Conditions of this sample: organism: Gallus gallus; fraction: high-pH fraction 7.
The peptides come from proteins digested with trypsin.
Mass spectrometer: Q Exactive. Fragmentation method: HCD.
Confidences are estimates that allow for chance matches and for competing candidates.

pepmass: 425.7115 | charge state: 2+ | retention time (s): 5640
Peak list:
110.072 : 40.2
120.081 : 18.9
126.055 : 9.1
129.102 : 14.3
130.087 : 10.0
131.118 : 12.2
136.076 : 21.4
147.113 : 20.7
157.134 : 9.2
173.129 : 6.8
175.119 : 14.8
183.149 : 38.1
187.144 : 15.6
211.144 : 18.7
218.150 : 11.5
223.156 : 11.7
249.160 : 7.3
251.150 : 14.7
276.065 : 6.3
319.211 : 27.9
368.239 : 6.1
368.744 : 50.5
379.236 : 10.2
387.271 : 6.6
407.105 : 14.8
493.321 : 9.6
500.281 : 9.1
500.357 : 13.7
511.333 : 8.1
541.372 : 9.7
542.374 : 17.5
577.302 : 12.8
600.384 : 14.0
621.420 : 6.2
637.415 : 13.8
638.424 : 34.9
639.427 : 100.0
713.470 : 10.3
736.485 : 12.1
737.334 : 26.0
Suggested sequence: LC[+57.0215]DMIAK
Confidence: favoured, 75%
Precursor neutral mass: 849.408 Da
Ions assigned: 737.334 [y6], 147.113 [y1], 129.102 [y1-H2O], 577.302 [y5], 218.150 [y2], 130.087 [y1-NH3]